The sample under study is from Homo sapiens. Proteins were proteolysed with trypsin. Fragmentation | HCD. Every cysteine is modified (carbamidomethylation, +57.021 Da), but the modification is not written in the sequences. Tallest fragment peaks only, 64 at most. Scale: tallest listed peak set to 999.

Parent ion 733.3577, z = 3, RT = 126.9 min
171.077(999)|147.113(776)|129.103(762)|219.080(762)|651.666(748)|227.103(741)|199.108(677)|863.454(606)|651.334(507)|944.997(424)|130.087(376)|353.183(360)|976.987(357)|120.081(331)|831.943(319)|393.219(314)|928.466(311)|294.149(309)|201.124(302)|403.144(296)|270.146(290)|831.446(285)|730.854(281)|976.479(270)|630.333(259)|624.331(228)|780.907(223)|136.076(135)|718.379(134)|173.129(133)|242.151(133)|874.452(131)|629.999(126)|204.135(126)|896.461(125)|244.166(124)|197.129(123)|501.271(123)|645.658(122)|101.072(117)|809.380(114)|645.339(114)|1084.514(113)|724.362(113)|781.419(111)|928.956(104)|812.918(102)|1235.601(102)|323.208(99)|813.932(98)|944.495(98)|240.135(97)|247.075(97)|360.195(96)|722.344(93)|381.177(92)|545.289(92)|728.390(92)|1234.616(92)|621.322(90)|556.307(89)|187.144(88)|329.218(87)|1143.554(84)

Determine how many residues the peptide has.
Its length is 19 residues.

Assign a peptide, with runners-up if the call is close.
- DMPETSFTRTISNPEVVM(ox)K, probability 0.99

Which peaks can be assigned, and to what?
147.113: y1; 129.103: y1-18; 219.080: a2; 651.666: y17(3+) iso1; 863.454: y15(2+); 651.334: y17(3+); 130.087: y1-17; 976.987: y17(2+) iso1; 120.081: imm(F); 831.943: y15-64(2+) iso1; 393.219: y3; 294.149: y2; 831.446: y15-64(2+); 976.479: y17(2+); 718.379: y6; 645.339: y11(2+); 812.918: y14(2+); 944.495: y17-64(2+); 247.075: b2; 621.322: y5; 329.218: y3-64